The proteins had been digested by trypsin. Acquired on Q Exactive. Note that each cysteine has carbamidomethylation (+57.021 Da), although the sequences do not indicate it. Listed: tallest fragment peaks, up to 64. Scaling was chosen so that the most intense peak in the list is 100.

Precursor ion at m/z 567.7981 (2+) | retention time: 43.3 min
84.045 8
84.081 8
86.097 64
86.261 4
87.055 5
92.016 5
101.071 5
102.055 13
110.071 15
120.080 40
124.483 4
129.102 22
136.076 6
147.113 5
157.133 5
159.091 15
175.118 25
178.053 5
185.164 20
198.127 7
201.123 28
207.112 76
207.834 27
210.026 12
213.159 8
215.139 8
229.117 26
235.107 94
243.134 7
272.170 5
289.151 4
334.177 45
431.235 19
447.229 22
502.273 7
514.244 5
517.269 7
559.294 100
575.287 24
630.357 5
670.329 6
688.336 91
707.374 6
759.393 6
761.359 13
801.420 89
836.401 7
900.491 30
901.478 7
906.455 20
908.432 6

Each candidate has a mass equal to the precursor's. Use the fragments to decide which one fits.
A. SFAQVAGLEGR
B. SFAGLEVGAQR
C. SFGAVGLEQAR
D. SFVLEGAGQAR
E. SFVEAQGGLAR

Candidate D, SFVLEGAGQAR. Counting the matched b and y ions gives 3 for A, 4 for B, 3 for C, 9 for D and 5 for E.

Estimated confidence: 0.99
Peaks accounted for:
559.294,y6
235.107,b2
688.336,y7
801.420,y8
207.112,a2
86.097,Imm-L/I
334.177,b3
120.080,Imm-F
900.491,y9
175.118,y1
185.164,int VL-CO
431.235,y4
102.055,Imm-E
215.139,int LE-CO
84.045,Imm-E-H2O
213.159,int VL
502.273,y5
243.134,int LE
670.329,y7-H2O
101.071,Imm-Q